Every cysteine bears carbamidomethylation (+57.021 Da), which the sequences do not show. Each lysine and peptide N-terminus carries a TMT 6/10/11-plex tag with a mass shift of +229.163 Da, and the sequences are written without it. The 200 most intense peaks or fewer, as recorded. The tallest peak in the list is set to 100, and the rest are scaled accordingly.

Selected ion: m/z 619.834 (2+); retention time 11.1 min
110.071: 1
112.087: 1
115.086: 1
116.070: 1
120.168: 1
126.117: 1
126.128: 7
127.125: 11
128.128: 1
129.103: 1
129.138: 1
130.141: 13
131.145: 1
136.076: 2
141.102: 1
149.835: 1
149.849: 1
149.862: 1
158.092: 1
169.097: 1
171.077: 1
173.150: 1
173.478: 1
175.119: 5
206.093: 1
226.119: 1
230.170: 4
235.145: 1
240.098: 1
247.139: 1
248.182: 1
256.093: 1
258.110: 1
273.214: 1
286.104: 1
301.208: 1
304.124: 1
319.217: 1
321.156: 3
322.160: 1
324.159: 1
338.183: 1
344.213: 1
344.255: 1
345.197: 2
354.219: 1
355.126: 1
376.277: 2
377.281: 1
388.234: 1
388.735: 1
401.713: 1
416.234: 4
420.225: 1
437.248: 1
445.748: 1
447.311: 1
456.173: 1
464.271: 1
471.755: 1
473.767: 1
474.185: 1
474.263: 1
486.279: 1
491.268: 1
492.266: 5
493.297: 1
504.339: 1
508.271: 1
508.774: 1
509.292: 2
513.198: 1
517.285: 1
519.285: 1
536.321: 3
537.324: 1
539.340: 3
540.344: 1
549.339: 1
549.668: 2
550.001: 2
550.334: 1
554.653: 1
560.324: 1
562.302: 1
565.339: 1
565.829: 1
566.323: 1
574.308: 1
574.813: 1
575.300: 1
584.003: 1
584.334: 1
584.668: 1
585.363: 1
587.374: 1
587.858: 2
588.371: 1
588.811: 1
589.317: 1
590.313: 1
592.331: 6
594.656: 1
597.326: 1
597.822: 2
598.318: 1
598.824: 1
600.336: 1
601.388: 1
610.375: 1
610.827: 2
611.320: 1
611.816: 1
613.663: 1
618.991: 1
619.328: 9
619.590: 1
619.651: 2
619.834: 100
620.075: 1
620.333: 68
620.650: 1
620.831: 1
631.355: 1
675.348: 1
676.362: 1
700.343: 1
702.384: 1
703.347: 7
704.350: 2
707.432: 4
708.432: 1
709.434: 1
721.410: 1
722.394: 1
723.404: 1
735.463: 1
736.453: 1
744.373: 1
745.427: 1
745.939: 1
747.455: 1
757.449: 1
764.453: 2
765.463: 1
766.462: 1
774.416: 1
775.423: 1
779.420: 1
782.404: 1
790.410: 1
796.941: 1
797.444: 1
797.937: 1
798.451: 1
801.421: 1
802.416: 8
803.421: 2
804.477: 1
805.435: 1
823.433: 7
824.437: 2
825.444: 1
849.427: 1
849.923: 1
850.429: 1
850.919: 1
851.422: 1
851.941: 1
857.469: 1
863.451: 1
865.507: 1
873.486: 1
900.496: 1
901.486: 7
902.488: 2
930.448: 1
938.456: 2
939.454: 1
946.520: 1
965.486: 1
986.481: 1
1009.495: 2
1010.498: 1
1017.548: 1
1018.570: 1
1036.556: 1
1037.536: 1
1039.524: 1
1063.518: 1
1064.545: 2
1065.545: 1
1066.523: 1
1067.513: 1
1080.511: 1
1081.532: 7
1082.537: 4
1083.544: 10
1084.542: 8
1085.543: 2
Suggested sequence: ADTGEVVYR [99%]
Mods: only the fixed ones
Formula: C51[13C]4H88N13[15N]O18
Intensity explained: 66%
Bonds covered: 8 of 8
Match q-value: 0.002
From protein: Bardet-Biedl syndrome 2 protein homolog (CHLRE_06g257250v5, A0A2K3DMF6)
Precursor neutral mass: 1237.653 Da
Stretches of unproven order: none
Fragment matches:
619.834: parent²⁺
620.333: parent²⁺ iso1
130.141: reporter ion
127.125: reporter ion
802.416: b6
703.347: b5
126.128: reporter ion
823.433: y7
901.486: b7
175.119: y1
230.170: tag ion
416.234: b2
321.156: y2-NH3
536.321: y4
938.456: y8
902.488: b7 iso1
824.437: y7 iso1
136.076: Imm-Y
803.421: b6 iso1
1064.545: b8
610.827: parent-H2O²⁺
704.350: b5 iso1
620.831: parent²⁺ iso2
675.348: a5
611.320: parent-NH3²⁺
774.416: a6
1065.545: b8 iso1
301.208: b1
939.454: y8 iso1
158.092: y1-NH3
273.214: a1
338.183: y2
128.128: reporter ion
537.324: y4 iso1
1036.556: a8
420.225: y3-NH3
574.308: b4
611.816: parent-NH3²⁺ iso1
112.087: Imm-R-NH3
873.486: a7
131.145: reporter ion
322.160: y2-NH3 iso1
437.248: y3
517.285: b3
825.444: y7 iso2
775.423: a6 iso1
126.117: reporter ion
129.138: reporter ion

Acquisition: The sample was sourced from Chlamydomonas reinhardtii. Sample details: material: extracellular vesicles from culture medium. Digestion protease: trypsin. MS/MS on Orbitrap Fusion, fragmentation by HCD.